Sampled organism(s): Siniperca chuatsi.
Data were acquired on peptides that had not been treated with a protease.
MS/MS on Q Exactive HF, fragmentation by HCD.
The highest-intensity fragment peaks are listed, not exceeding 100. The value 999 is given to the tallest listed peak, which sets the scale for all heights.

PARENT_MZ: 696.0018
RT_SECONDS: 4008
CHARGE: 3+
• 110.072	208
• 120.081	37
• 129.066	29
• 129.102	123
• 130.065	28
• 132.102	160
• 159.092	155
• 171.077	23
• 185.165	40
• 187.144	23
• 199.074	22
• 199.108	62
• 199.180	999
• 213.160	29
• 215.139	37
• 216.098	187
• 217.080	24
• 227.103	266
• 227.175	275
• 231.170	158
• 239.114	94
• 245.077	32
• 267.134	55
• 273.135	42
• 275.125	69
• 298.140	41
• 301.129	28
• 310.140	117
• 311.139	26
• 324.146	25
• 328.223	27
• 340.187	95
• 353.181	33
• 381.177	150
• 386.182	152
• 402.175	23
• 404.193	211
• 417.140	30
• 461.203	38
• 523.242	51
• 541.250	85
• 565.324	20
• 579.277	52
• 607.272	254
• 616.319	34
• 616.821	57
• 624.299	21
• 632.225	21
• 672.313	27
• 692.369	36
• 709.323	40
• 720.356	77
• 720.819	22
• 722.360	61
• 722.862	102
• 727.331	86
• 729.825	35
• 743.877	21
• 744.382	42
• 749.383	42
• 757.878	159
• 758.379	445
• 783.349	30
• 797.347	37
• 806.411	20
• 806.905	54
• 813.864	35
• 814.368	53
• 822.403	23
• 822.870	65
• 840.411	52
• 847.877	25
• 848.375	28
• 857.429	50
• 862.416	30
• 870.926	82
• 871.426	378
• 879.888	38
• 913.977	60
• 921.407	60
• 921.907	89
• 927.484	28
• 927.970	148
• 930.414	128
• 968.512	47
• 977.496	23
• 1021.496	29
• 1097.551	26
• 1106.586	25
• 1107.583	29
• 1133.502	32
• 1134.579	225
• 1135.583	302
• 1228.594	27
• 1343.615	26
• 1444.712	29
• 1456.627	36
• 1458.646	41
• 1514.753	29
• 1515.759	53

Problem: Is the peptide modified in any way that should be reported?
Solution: No.

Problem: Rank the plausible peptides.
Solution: IITNWDDMEKIWHHTF
Confidence: 0.99

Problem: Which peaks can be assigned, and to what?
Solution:
y2	267.13
y3	404.19
y4	541.25
y5	727.33
y6	840.41
y7	968.51
y8	1097.55
y9	1228.59
y10	1343.62
y10(2+)	672.31
y11	1458.65
y11(2+)	729.83
y12(2+)	822.87
y13(2+)	879.89
y14(2+)	930.41
b2	227.18
b3	328.22
y3-H2O	386.18
y4-H2O	523.24
y5-H2O	709.32
y6-H2O	822.40
y11-H2O(2+)	720.82
y12-H2O(2+)	813.86
y14-H2O(2+)	921.41
y14-NH3(2+)	921.91
a2	199.18
internal TNW	402.18
internal WDD	417.14
internal WHH	461.20
internal KIWH	565.32
imm(H)	110.07
imm(F)	120.08
imm(W)	159.09
y12-H2O(2+) iso1	814.37

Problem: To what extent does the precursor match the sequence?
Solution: A theoretical m/z of 695.9999 puts the error at +2.7 ppm.

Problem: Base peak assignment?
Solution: The peak at m/z 199.180 is assigned to a2, which represents the first 2 residues (II), charge 1+, minus CO.

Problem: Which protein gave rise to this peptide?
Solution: Skeletal muscle alpha-actin (Q6TKP3), residues 77 to 92.

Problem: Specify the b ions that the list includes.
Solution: b2 and b3.